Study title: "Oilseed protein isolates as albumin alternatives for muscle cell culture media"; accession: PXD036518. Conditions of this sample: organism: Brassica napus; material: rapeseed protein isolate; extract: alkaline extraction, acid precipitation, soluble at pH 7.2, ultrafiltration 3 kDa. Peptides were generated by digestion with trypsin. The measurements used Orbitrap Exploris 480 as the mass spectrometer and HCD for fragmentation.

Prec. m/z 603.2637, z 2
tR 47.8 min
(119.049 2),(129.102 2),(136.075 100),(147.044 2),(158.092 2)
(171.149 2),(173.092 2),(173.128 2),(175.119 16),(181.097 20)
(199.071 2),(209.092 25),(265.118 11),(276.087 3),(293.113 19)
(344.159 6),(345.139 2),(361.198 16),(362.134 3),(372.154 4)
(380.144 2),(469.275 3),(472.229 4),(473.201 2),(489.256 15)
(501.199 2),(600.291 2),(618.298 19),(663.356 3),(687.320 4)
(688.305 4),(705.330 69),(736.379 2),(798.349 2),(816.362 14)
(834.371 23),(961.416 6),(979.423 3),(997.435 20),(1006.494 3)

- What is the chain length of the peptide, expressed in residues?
  It has 9 residues.

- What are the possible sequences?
  (-17.03)-QPYESEQWR - 99%

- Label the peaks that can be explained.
  136.075 = Y immonium, 705.330 = y5, 209.092 = b2, 834.371 = y6, 181.097 = a2, 997.435 = y7, 293.113 = int. YE, 618.298 = y4, 361.198 = y2, 175.119 = y1, 489.256 = y3, 816.362 = y6-H2O, 265.118 = int. YE-CO, 344.159 = a3, 687.320 = y5-H2O, 372.154 = b3, 472.229 = y3-NH3, 688.305 = y5-NH3, 979.423 = y7-H2O, 362.134 = int. YES-H2O, 158.092 = y1-NH3, 501.199 = b4, 473.201 = a4, 345.139 = int. SEQ, 380.144 = int. YES, 600.291 = y4-H2O

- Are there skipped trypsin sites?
  Zero.

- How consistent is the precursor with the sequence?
  The m/z calculates to 603.2647, so the error is -1.7 ppm.

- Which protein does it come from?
  Cruciferin CRU1 (CRU1, P33525, Brassica napus), residues 299 to 307; it is shared, with other genes numbering 6.

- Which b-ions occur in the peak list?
  b2, b3 and b4.